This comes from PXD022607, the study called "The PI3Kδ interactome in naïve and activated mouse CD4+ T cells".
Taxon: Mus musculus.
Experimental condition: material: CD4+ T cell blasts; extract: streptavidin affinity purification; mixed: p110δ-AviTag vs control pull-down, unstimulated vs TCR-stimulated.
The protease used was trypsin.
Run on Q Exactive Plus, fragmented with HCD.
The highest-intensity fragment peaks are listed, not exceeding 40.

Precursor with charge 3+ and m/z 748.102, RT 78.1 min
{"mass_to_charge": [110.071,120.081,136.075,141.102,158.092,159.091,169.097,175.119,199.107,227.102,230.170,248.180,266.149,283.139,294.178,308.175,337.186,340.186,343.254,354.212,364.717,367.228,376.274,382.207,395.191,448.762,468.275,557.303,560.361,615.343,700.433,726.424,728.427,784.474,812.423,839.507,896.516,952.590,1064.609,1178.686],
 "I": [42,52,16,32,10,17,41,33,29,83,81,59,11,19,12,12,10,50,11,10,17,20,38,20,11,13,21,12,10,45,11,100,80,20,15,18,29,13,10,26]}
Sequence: (tmt)-HTFLPAPAPELLPANVIGR
Assignment confidence: 99%
Runners-up: nothing close
Modified residues: a TMT 6/10/11-plex tag on the N-terminus; Share of listed intensity explained: 81%; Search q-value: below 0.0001; Protein: tRNA-splicing endonuclease subunit Sen54 (Tsen54, Q8C2A2); Protein's organism: Mus musculus
Peak annotations:
110.071,imm H
120.081,imm F
141.102,internal-PA-28
158.092,y1-17
169.097,internal-PA
175.119,y1
199.107,internal-PE-28
227.102,internal-PE
230.170,intact tag
266.149,internal-PAP
283.139,internal-PAN
308.175,b3(2+)
337.186,internal-PAPA
340.186,internal-PEL
364.717,b4(2+)
367.228,b1
382.207,internal-PANV
395.191,internal-PAPE
448.762,b6(2+)
468.275,b2
615.343,b3
700.433,a4
726.424,y7
728.427,b4
839.507,y8
896.516,b6
952.590,y9
1064.609,b8
1178.686,y11